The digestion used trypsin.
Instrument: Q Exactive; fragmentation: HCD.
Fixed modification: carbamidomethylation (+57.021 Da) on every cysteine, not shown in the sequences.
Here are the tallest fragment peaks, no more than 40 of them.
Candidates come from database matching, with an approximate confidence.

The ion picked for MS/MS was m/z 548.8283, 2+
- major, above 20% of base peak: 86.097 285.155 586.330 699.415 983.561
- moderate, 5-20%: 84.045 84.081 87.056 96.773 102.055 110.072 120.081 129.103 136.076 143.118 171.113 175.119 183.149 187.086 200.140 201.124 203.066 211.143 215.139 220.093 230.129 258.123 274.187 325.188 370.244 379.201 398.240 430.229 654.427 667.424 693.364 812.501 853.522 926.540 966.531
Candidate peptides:
- LGNLLRPLNS (prob. 99%)
Modifications: none
Monoisotopic mass: 1095.6400 Da
Error: +1.8 ppm
Peptide ends: one end was not made by the enzyme
Identified fragments: 220.09 y(2), 430.23 y(4), 586.33 y(5), 699.42 y(6), 812.50 y(7), 926.54 y(8), 983.56 y(9), 171.11 b(2), 285.16 b(3), 398.24 b(4), 667.42 b(6), 203.07 y(2)-NH3, 966.53 y(9)-NH3, 143.12 a(2), 370.24 a(4), 183.15 internal PL-CO, 211.14 internal PL, 325.19 internal PLN, 86.10 L/I immonium, 87.06 N immonium